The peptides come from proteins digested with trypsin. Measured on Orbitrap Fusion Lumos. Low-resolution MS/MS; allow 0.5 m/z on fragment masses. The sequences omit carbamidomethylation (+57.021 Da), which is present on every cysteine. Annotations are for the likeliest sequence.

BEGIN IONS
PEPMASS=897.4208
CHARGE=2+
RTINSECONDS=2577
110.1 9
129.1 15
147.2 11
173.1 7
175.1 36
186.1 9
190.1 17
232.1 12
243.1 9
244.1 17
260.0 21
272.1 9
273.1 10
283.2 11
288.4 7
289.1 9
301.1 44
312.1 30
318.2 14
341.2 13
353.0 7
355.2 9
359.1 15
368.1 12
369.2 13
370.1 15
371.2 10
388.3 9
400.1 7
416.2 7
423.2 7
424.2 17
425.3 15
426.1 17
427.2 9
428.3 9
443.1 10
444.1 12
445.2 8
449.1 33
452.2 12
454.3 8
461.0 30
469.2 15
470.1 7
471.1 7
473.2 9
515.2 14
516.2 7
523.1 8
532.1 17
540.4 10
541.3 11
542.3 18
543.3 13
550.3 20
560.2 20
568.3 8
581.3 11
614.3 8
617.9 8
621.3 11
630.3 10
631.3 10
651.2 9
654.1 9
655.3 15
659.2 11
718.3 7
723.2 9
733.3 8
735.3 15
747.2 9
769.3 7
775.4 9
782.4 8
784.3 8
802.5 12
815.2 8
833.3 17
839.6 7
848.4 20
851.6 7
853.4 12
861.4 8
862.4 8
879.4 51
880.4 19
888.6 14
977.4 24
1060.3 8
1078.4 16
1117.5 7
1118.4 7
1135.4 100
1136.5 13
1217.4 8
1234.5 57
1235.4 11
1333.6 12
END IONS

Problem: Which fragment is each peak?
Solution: 110.1 -> immonium H, 173.1 -> b2, 175.1 -> y1, 273.1 -> a3, 301.1 -> b3, 312.1 -> y2, 443.1 -> b4-H2O, 444.1 -> b4-NH3, 449.1 -> y3, 461.0 -> b4, 532.1 -> a5 or y4-H2O, 550.3 -> y4, 560.2 -> b5, 568.3 -> y10++, 617.9 -> y11++, 621.3 -> y5, 631.3 -> a6, 659.2 -> b6, 718.3 -> y6-NH3, 735.3 -> y6, 848.4 -> y7, 888.6 -> precursor-H2O++, 977.4 -> y8, 1078.4 -> y9, 1117.5 -> y10-H2O, 1118.4 -> y10-NH3, 1135.4 -> y10, 1136.5 -> y10 M+1, 1234.5 -> y11, 1235.4 -> y11 M+1, 1333.6 -> y12

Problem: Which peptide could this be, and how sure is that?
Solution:
#1 DGQCVVGTELNATHHR (prob. 99%)